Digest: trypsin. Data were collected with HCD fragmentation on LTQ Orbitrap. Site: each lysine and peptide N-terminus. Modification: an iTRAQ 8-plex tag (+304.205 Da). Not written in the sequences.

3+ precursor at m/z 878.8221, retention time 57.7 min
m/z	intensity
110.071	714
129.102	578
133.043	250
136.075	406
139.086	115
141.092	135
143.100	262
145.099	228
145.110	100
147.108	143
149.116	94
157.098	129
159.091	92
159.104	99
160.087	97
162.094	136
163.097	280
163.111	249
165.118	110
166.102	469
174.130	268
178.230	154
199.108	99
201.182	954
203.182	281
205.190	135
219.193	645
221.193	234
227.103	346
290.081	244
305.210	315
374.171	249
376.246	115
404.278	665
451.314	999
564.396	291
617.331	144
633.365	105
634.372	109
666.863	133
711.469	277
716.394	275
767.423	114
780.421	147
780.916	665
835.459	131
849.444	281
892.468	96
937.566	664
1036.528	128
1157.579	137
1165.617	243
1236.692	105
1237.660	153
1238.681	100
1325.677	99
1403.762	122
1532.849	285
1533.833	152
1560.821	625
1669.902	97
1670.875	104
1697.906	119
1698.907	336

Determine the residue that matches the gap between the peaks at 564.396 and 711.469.
They sit 147.073 apart, and that matches phenylalanine (F) (residue mass 147.068).

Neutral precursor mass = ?
It comes to 2633.444 Da, via (m/z − 1.00728) × 3.

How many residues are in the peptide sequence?
The peptide has 18 residues.

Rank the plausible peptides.
1. VTEARPGSMVVEHPEFLK 99%

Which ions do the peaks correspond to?
110.071 [Imm-H], 305.210 [intact tag], 374.171 [internal-PEF], 404.278 [b(1)+], 451.314 [y(1)+], 564.396 [y(2)+], 617.331 [b(9)++], 634.372 [b(3)+], 666.863 [b(10)++], 711.469 [y(3)+], 716.394 [b(11)++], 780.916 [b(12)++], 849.444 [b(13)++], 937.566 [y(5)+], 1532.849 [y(10)+], 1560.821 [b(12)+], 1697.906 [b(13)+]

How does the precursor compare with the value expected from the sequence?
Error -0.6 ppm vs. calculated m/z 878.8226.

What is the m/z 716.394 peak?
The peak at m/z 716.394 is assigned to b(11)++, which represents the first 11 residues (VTEARPGSMVV), charge 2+.

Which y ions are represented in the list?
y1, y2, y3, y5 and y10.

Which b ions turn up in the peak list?
b1, b3, b9, b10, b11, b12 and b13.